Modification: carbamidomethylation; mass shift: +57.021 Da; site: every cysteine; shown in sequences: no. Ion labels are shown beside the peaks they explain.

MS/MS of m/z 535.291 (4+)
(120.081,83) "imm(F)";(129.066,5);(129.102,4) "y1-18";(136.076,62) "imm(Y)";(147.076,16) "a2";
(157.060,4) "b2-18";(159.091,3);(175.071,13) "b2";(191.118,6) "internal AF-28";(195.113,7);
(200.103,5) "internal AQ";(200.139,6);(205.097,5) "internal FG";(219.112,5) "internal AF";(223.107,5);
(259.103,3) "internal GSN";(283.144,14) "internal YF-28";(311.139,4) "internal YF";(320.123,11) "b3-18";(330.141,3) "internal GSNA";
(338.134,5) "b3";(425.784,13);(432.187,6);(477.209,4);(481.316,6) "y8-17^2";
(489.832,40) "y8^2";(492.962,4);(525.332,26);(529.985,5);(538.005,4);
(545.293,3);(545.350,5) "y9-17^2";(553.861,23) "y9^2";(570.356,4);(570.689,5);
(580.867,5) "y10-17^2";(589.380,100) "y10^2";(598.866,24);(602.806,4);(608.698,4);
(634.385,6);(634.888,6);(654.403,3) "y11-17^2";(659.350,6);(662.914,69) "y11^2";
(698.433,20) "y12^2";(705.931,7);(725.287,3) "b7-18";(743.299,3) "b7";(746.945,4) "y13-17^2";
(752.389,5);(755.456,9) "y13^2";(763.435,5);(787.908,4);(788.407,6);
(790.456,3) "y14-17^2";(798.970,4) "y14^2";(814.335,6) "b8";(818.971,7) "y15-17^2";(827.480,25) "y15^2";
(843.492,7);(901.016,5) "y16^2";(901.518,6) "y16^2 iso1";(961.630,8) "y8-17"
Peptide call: SSYFGSNAFAQPVLRLPRK
Match probability: 99%
PTMs: none | Calculated monoisotopic mass: 2137.1433 Da | Explained intensity: 76% | Backbone bonds with an ion: 10 of 18 | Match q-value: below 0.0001 | Protein's organism: Trichoplusia ni

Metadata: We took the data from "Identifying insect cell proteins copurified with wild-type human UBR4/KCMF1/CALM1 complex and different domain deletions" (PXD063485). Source organism: Trichoplusia ni. Sample details: strain: High Five cells; material: purified recombinant human UBR4/KCMF1/CALM1 complex with copurified insect proteins; extract: HisTrap affinity and size-exclusion purification. Protease for the digest: trypsin. The peptide ions were fragmented by HCD; the mass spectrometer was Orbitrap Exploris 480.